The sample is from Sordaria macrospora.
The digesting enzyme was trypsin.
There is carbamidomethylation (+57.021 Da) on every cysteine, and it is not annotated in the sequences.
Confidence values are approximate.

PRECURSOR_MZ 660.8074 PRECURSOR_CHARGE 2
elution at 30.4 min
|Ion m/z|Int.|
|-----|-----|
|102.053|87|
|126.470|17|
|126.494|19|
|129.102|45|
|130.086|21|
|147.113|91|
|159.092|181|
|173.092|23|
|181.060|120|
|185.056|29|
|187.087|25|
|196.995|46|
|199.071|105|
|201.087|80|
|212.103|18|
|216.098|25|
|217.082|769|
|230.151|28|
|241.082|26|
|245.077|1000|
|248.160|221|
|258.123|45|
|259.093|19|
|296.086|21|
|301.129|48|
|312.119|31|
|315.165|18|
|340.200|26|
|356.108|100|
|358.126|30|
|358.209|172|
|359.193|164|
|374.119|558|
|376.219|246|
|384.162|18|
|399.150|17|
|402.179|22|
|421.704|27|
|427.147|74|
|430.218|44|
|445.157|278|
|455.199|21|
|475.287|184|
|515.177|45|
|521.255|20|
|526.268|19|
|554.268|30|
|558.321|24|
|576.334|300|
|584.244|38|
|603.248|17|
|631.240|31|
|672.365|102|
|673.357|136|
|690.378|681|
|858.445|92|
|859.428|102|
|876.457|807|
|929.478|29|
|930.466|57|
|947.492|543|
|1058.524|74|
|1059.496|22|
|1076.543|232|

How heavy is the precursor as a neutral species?
1319.600 Da; that is (m/z − 1.00728) times 2.

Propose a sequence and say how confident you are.
DEEAWNTVQTK - firm, 99%

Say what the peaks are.
147.113 y1; 248.160 y2; 376.219 y3; 475.287 y4; 576.334 y5; 690.378 y6; 876.457 y7; 947.492 y8; 1076.543 y9; 245.077 b2; 374.119 b3; 445.157 b4; 631.240 b5; 129.102 y1-H2O; 130.086 y1-NH3; 230.151 y2-H2O; 358.209 y3-H2O; 359.193 y3-NH3; 558.321 y5-H2O; 672.365 y6-H2O; 673.357 y6-NH3; 858.445 y7-H2O; 859.428 y7-NH3; 430.218 y7-NH3²⁺; 929.478 y8-H2O; 930.466 y8-NH3; 1058.524 y9-H2O; 356.108 b3-H2O; 427.147 b4-H2O; 217.082 a2; 173.092 EA-CO internal; 201.087 EA internal; 216.098 NT internal; 241.082 EE-H2O internal; 258.123 AW internal; 259.093 EE internal; 301.129 WN internal; 315.165 NTV internal; 402.179 WNT internal; 159.092 immonium W

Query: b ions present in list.
b2, b3, b4 and b5.

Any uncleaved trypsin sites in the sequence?
None were missed.

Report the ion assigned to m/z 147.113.
That's y1 at m/z 147.113, in other words the last residue (K), charge 1+.

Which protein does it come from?
Uncharacterized protein (SMACR_02812, A0A8S8ZVF3), residues 381 to 391.